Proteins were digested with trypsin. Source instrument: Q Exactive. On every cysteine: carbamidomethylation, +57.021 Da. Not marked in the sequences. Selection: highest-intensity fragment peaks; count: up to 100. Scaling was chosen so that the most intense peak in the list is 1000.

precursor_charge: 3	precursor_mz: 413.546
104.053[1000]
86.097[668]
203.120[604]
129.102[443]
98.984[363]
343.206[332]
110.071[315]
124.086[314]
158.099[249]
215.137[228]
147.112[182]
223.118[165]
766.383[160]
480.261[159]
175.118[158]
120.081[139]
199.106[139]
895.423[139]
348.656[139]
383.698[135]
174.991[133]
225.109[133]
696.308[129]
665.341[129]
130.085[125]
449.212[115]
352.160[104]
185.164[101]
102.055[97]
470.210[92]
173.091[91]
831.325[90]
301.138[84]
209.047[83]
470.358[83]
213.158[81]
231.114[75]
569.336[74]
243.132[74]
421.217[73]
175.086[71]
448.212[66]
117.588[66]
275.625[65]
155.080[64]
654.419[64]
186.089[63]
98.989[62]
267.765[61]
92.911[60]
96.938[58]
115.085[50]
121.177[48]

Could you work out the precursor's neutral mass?
1237.616 Da, obtained as 3 × (m/z − 1.00728).

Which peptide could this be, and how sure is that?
{"MVLETGQHPAR": "99%"}

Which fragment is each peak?
y(1) 175.118, y(3) 343.206, y(4) 480.261, y(6) 665.341, y(7) 766.383, y(7)^2 383.698, y(8) 895.423, y(8)^2 448.212, b(2) 231.114, a(2) 203.120, int. VL-28 185.164, int. VL 213.158, int. LE-28 215.137, int. LE 243.132, immonium L/I 86.097, immonium E 102.055, immonium M 104.053, immonium H 110.071

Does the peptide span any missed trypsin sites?
No site was missed.

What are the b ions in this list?
b2.

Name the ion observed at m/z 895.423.
m/z 895.423: y(8), the last 8 residues (ETGQHPAR), charge 1+.

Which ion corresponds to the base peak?
The ion immonium M accounts for m/z 104.053: the immonium ion of methionine.